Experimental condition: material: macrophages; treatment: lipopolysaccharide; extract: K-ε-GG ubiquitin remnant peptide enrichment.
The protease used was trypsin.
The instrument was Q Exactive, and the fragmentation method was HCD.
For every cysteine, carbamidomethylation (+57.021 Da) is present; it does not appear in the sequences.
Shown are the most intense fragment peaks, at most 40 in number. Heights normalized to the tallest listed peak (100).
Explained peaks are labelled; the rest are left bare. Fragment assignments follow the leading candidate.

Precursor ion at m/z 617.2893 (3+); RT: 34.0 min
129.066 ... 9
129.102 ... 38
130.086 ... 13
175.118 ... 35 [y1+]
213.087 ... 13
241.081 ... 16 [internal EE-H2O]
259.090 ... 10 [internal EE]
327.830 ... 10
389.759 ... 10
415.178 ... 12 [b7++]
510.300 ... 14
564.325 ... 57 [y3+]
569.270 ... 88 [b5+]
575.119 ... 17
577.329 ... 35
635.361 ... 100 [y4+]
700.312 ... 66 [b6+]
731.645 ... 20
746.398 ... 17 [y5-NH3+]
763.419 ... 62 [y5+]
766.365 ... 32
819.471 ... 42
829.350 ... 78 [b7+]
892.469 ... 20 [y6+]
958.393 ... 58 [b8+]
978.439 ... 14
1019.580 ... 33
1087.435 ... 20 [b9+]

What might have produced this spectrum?
RPAEDMEEEQAFK(gg)R 99%

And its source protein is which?
Heterogeneous nuclear ribonucleoprotein K (Hnrnpk, P61979), residues 22 to 35.